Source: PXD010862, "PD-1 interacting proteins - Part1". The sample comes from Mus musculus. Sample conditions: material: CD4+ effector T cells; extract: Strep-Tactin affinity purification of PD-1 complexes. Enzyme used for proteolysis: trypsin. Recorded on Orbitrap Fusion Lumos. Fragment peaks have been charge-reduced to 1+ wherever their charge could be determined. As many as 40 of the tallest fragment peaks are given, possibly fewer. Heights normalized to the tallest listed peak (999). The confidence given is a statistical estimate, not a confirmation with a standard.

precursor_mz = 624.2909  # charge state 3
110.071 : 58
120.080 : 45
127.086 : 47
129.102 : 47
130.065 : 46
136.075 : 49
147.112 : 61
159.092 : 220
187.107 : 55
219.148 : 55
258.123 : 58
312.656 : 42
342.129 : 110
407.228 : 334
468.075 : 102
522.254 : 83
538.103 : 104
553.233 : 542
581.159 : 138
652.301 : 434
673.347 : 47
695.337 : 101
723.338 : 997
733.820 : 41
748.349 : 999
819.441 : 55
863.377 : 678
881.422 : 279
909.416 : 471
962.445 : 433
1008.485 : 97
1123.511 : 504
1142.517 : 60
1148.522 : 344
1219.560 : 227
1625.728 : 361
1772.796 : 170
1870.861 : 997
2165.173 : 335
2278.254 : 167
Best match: HMFHVAWVDPEDPYK
Confidence in the match: 0.99
Mods: none; Theoretical neutral mass: 1869.8508 Da; Precursor error: +0.0 ppm; From protein: Acetyl-CoA carboxylase 1 (Acaca, Q5SWU9); Position in protein: 1731-1745; Measured neutral mass: 1869.851 Da; Order not shown by the fragments: H1-H4, P10-E11, P13-Y14
Matched peaks: 110.071 -> immonium H | 120.080 -> immonium F | 129.102 -> y1-H2O | 136.075 -> immonium Y | 147.112 -> y1 | 159.092 -> immonium W | 258.123 -> internal AW | 342.129 -> internal DPE | 407.228 -> y3 | 522.254 -> y4 | 553.233 -> b4 | 652.301 -> b5 | 723.338 -> b6 | 748.349 -> y6 | 863.377 -> y7 | 881.422 -> a7 | 909.416 -> b7 | 962.445 -> y8 | 1008.485 -> b8 | 1123.511 -> b9 | 1148.522 -> y9 | 1219.560 -> y10 | 1870.861 -> prec